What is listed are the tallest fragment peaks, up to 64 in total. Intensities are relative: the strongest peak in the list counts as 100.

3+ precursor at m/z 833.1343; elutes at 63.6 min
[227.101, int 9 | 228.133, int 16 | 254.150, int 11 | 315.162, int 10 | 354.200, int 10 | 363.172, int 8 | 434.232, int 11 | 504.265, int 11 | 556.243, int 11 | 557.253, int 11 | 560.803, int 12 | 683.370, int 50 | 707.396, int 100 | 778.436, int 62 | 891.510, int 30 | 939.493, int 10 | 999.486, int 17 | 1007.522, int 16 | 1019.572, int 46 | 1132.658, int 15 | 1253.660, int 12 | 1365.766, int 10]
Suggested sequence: VPGVETANVASLNLLQLAPGAHLGR (prob. 90%)
Elemental formula: C110H185N33O33
Theoretical neutral mass: 2496.3813 Da
Error: -0.1 ppm
Bonds covered: 6 of 24
Precursor neutral mass: 2496.381 Da
Order not shown by the fragments: V1-G3, V4-L14, P19-R25
Assignments: 228.133 -> internal LN, 254.150 -> b3, 354.200 -> y7 2+, 707.396 -> y7, 778.436 -> y8, 891.510 -> y9, 1007.522 -> b11-H2O, 1019.572 -> y10, 1132.658 -> y11

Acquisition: Organism(s): Saccharomyces cerevisiae. The study tests whether N-terminal acetyltransferases NatA, NatB and NatC bind translating ribosomes that make specific sets of proteins, especially mitochondrial precursors for NatC. Protein A-tagged catalytic subunits (Ard1p, Nat3p, Mak3p) were immunoprecipitated by selective translating ribosome affinity purification, with an untagged strain as control. Co-purified proteins were identified by label-free LC-MS/MS in two independent experiments. Conditions of this sample: strain: BY4741; material: cells; genotype: ARD1-protein A tagged; treatment: bait Ard1p (NatA); extract: IgG affinity purification of translating ribosomes (sel-TRAP). The proteins underwent trypsin digestion. Fragment spectra were generated by HCD and measured on Q Exactive.